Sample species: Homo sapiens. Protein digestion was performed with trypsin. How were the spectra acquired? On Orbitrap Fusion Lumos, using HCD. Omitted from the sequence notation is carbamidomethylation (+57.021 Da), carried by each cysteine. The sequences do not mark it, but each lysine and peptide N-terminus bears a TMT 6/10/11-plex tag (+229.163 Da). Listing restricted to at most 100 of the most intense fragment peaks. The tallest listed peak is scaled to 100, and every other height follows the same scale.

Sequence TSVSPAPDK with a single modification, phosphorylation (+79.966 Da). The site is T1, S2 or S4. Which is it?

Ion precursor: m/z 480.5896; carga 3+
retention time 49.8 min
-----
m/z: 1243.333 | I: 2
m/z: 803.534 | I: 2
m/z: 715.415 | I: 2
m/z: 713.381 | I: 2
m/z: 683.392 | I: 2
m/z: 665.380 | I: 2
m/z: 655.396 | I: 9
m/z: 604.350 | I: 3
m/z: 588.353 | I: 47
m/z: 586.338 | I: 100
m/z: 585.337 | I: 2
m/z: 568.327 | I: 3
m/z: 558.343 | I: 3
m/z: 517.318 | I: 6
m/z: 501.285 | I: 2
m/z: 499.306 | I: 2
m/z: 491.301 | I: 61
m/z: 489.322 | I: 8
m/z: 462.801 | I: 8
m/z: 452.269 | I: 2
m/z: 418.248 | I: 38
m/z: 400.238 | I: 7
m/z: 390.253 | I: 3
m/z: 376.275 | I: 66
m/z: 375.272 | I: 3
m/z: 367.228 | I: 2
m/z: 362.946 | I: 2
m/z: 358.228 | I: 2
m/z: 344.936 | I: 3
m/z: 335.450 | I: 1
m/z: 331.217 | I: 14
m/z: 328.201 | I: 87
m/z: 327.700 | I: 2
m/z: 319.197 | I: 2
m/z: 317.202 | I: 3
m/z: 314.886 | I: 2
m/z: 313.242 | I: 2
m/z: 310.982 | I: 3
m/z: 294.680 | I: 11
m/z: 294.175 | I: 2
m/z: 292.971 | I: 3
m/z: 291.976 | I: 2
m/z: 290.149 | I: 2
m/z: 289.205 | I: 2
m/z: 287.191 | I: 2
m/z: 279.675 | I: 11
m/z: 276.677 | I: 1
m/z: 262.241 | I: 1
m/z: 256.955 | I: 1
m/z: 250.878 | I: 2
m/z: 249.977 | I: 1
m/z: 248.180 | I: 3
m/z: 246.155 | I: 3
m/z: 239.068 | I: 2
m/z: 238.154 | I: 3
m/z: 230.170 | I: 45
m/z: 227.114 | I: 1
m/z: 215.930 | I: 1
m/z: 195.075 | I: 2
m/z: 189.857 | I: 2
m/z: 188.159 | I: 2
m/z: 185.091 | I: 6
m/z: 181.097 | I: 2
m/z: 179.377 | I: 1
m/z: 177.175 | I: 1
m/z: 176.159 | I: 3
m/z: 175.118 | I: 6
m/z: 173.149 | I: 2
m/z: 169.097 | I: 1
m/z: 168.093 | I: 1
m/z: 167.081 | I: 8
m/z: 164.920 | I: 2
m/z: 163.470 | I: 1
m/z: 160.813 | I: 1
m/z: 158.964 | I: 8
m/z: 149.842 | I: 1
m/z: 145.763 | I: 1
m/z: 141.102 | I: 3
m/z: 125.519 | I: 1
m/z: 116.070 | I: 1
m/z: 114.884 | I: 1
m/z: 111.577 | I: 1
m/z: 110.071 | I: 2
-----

The evidence from b2 at 418.248 and b3 at 517.318 fits S4 and not S2. b1 at 331.217, b2 at 418.248 and b3 at 517.318 can be explained by S4 but not by T1. Localized to S4: TSVS(+79.97)PAPDK.

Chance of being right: 99%
Annotated peaks: [(586.34, "b4-H3PO4"), (376.28, "y1"), (491.30, "y2"), (588.35, "y3"), (230.17, "intact tag"), (418.25, "b2"), (331.22, "b1"), (294.68, "y3++"), (489.32, "a3"), (400.24, "b2-H2O"), (517.32, "b3"), (246.16, "y2++"), (141.10, "int. PA-CO"), (390.25, "a2"), (499.31, "b3-H2O"), (683.39, "b5-H3PO4"), (169.10, "int. PA")]